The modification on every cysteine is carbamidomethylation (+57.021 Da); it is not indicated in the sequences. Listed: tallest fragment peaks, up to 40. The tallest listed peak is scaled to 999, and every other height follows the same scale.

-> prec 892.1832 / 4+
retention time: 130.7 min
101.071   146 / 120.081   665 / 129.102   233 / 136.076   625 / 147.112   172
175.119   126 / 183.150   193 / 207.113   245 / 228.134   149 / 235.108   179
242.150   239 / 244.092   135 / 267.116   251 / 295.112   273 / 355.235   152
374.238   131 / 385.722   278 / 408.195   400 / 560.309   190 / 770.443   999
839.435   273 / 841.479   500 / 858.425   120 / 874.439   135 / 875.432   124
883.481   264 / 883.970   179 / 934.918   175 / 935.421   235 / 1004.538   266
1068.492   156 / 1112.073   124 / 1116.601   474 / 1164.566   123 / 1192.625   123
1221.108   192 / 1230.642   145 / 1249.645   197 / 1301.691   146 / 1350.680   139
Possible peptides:
1. M[Oxidation]FILDKVEGDTCSLNEFSITGSTYAPIGEVQK	90%
Chemical formula: C156H245N37O54S2
Monoisotopic mass: 3564.7004 Da
Precursor error: +0.9 ppm
Explained intensity: 69%
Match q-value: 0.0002
Protein: Sarcoplasmic/endoplasmic reticulum calcium ATPase 2 (Atp2a2, O55143)
Position in protein: 366-397
Species: Mus musculus
Residues whose order the peaks leave open: M1-F2, L4-D10, T11-E16, F17-I19, S22-T23, P26-I27, G28-E29, V30-Q31
Annotation: immonium Q = 101.07; immonium F = 120.08; y_1-H2O = 129.10; immonium Y = 136.08; y_1 = 147.11; internal-FS-CO = 207.11; internal-LN = 228.13; internal-FS = 235.11; internal-NE = 244.09; a_2 = 267.12; b_2 = 295.11; y_3 = 374.24; y_7²⁺ = 385.72; b_3 = 408.20; y_5 = 560.31; y_7 = 770.44; y_8 = 841.48; b_16²⁺ = 934.92; b_16²⁺+i = 935.42; y_9 = 1004.54; b_10 = 1164.57; y_11 = 1192.63; y_12 = 1249.65; y_13 = 1350.68

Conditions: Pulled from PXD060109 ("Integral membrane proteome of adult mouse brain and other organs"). Source organism: Mus musculus. The sample: genotype: wild type; material: bladder; extract: integral membrane fraction (carbonate-extracted); time: adult. Proteolysis: trypsin.